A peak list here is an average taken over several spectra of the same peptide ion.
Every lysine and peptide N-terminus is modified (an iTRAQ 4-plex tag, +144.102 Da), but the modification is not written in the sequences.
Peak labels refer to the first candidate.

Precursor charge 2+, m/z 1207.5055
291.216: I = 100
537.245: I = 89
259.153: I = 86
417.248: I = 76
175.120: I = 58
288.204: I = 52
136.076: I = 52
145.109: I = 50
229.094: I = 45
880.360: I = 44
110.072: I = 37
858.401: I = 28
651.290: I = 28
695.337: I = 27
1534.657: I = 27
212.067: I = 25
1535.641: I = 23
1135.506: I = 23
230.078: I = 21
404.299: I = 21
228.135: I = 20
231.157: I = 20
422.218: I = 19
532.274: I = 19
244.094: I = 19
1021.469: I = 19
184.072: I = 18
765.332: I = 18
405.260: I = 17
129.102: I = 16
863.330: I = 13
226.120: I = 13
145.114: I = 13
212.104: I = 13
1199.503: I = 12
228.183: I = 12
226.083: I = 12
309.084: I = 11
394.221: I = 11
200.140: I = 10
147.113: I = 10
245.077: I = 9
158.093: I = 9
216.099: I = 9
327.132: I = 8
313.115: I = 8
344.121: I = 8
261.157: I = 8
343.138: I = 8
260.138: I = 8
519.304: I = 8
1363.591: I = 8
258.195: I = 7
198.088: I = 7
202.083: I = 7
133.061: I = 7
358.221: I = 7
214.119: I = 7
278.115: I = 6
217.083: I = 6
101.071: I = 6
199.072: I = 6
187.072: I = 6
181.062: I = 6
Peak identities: 136.076 immonium Y, 145.109 whole tag, 158.093 y1-17, 175.120 y1, 202.083 internal-DN-28, 217.083 internal-DE-28, 229.094 internal-NN, 230.078 internal-DN, 231.157 a1, 245.077 internal-DE, 259.153 b1, 278.115 internal-NY, 288.204 y2, 327.132 internal-YY, 343.138 internal-NNN, 344.121 internal-DNN, 394.221 a2, 417.248 y3, 422.218 b2, 532.274 y4, 537.245 b3, 651.290 b4, 695.337 y5, 765.332 b5, 858.401 y6, 863.330 b6-17, 880.360 b6, 1021.469 y7, 1135.506 y8, 1363.591 y10, 1534.657 y12, 1535.641 y12 13C
Top candidate: NYDNNDGNNNNYYYDELR
Posterior probability: 99%
Runners-up: n/a
Modified residues: only the fixed ones
Chemical formula: C99[13C]3H140N29[15N]O39

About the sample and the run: Taxon: Plasmodium falciparum. For these spectra the fragmentation method was HCD.